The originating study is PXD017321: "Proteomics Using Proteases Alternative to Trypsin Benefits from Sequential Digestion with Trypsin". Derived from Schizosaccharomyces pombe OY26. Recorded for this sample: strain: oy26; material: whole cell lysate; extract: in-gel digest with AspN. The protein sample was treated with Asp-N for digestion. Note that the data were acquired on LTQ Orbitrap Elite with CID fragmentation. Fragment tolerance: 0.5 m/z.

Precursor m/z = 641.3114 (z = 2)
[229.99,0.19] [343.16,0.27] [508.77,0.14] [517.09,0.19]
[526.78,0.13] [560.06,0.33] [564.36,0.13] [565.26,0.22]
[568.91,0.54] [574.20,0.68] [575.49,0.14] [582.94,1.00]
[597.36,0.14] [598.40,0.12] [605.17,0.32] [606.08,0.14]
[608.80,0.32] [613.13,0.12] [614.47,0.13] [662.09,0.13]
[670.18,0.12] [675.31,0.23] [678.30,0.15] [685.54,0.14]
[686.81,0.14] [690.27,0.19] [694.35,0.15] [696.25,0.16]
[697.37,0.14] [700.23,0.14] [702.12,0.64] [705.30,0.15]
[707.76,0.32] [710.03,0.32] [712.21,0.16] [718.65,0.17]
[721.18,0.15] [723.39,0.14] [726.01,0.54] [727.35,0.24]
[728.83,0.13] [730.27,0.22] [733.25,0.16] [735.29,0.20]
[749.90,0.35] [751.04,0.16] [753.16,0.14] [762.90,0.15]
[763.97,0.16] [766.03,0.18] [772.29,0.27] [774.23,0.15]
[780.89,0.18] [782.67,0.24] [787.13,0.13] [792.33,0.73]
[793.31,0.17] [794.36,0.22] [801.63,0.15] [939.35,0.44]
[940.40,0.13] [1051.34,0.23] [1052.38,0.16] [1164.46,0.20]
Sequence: DNLFGC[Carbamidomethyl]KESLV
Estimated probability: 0.99
Modified residues: carbamidomethylation on C6
Molecular formula: C55H88N14O19S
Error: +0.9 ppm
Bond coverage: 6 of 10
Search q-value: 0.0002
Organism: Schizosaccharomyces pombe
Measured neutral mass: 1280.608 Da
Annotation: 229.99 -> b2, 343.16 -> b3, 582.94 -> b10²⁺, 690.27 -> b6-NH3, 735.29 -> y6, 792.33 -> y7, 793.31 -> y7 M+1, 939.35 -> y8, 940.40 -> y8 M+1, 1051.34 -> b9, 1164.46 -> b10